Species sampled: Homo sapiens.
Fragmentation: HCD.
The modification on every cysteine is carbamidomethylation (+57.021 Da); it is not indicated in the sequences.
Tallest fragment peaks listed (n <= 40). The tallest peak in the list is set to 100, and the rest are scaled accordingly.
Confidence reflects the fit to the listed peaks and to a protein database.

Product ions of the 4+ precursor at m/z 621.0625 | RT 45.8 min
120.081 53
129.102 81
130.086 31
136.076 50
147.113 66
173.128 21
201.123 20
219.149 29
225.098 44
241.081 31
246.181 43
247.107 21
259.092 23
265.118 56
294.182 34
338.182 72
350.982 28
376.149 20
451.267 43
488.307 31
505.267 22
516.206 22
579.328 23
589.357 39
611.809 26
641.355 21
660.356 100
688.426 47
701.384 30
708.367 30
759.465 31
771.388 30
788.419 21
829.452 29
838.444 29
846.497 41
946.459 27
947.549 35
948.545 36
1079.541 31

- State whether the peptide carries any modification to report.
  No, there is none to report.

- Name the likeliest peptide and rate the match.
  * SHLIQEEEIKVEEEQGDIEVK, probability 99%

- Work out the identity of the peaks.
  147.113 → y1
246.181 → y2
488.307 → y4
660.356 → y6
788.419 → y7
225.098 → b2
338.182 → b3
451.267 → b4
579.328 → b5
708.367 → b6
1079.541 → b9
129.102 → y1-H2O
130.086 → y1-NH3
771.388 → y7-NH3
Another precursor seems to contribute: EYTSAVTELVK, charge 2, m/z 620.33; its peaks: y5 589.357, y6 688.426, y7 759.465, y8 846.497